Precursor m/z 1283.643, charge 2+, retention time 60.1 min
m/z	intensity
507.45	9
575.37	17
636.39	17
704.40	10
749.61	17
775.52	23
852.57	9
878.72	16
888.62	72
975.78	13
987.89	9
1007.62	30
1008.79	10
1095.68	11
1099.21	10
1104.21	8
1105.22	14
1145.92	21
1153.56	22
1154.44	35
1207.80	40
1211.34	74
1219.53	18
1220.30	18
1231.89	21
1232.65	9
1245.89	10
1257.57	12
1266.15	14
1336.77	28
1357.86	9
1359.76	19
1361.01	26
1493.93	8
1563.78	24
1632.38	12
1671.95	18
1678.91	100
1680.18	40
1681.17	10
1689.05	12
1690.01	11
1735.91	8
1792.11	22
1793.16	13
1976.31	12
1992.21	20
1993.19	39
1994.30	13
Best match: KIQHELEEAEERADIAESQVNK (weak); or KLQHELEEAEERADIAESQVNK (weak)
Mass alone cannot separate the I and L versions.
Explained peaks under the best match:
507.45  b(4)
575.37  y(5)
636.39  b(5)
704.40  y(6)
749.61  b(6)
775.52  y(7)
878.72  b(7)
888.62  y(8)
1007.62  b(8)
1008.79  b(8) isotope
1099.21  y(19)²⁺
1104.21  b(19)²⁺
1207.80  b(10)
1336.77  b(11)
1359.76  y(12)
1563.78  b(13)
1671.95  y(15)-NH3
1678.91  b(14)
1689.05  y(15)
1690.01  y(15) isotope
1792.11  b(15)
1793.16  b(15) isotope
1992.21  b(17)

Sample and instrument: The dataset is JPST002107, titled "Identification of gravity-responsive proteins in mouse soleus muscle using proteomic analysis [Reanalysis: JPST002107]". The sample comes from Mus musculus. The sample was digested using trypsin. MS instrument: LTQ Orbitrap Elite | fragmentation: CID. Low-resolution MS/MS; allow 0.5 m/z on fragment masses.